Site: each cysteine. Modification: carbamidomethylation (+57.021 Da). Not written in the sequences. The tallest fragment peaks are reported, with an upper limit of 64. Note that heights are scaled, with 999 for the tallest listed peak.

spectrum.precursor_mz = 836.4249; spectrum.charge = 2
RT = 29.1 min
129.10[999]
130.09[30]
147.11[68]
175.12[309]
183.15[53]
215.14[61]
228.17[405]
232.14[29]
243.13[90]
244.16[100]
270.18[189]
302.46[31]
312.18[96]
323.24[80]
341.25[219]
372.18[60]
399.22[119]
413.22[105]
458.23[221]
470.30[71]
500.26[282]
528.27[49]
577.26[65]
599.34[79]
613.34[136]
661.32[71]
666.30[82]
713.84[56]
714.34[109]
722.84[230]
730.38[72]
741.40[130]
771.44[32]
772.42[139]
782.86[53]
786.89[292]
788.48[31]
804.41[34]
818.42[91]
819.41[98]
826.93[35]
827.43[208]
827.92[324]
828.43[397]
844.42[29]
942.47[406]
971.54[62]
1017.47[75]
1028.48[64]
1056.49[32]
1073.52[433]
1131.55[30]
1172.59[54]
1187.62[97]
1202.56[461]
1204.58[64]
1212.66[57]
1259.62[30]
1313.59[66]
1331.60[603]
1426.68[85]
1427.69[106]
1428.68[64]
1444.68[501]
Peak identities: 175.12 y1 +R; 312.18 y2 +H; 413.22 y3 +T; 500.26 y4 +S; 613.34 y5 +L; 741.40 y6 +Q; 828.43 y7 +S; 942.47 y8 +N; 1073.52 y9 +M; 1202.56 y10 +E; 1331.60 y11 +E; 666.30 y11²⁺; 1444.68 y12 +I; 722.84 y12²⁺; 786.89 y13²⁺ +K; 228.17 b2 +VK; 341.25 b3 +I; 470.30 b4 +E; 599.34 b5 +E; 730.38 b6 +M; 844.42 b7 +N; 1172.59 b10 +SQL; 1259.62 b11 +S; 1056.49 y9-NH3; 1313.59 y11-H2O; 1426.68 y12-H2O; 713.84 y12-H2O²⁺; 714.34 y12-NH3²⁺; 323.24 b3-H2O; 827.43 precursor-H2O²⁺; 827.92 precursor-NH3²⁺; 215.14 internal IE-CO; 243.13 internal IE; 372.18 internal IEE
Top candidate: VKIEEMNSQLSTHR
Estimated probability: 99%
Alternative assignments: none
Modified residues: none
Elemental formula: C69H118N22O24S
Error: -3.4 ppm
Bond coverage: 13 of 13
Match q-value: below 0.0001
From protein: V-type proton ATPase subunit G (100119565, A0A7M7HH86)
Species: Nasonia vitripennis

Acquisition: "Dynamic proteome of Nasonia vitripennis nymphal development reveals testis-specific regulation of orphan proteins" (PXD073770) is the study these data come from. Species sampled: Nasonia vitripennis. The protease here was trypsin. Run on Q Exactive HF.